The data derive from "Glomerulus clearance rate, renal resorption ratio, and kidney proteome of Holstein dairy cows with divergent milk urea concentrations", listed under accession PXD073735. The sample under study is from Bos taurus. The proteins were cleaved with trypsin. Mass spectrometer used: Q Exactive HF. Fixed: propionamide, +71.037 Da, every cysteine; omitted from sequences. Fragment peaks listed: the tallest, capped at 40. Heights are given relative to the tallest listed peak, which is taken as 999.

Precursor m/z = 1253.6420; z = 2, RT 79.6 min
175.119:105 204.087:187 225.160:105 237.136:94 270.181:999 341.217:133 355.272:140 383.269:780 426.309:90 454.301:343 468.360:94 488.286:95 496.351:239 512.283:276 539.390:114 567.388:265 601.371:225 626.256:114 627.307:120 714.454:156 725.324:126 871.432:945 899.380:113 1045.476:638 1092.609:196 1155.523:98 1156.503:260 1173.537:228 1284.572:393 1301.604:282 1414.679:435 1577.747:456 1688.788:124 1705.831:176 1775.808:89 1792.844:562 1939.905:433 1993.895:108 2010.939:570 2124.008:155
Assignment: GLVLIAFSQYLQQCPFDEHVK - confident, 99%
Precursor mass error: -1.3 ppm | Explained intensity: 84% | Cleavages seen: 13 of 20 | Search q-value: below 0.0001 | Source protein: Albumin (ALB, P02769) | Residues: 45-65
Peaks accounted for: 237.136 internal HV, 270.181 b3, 355.272 a4, 383.269 b4, 496.351 b5, 512.283 y4, 539.390 a6, 567.388 b6, 626.256 internal PFDEH, 627.307 y5, 714.454 b7, 725.324 internal PFDEHV, 871.432 y7, 1045.476 y8, 1092.609 b10, 1155.523 y9-H2O, 1156.503 y9-NH3, 1173.537 y9, 1284.572 y10-NH3, 1301.604 y10, 1414.679 y11, 1577.747 y12, 1688.788 y13-NH3, 1775.808 y14-NH3, 1792.844 y14, 1939.905 y15, 1993.895 y16-NH3, 2010.939 y16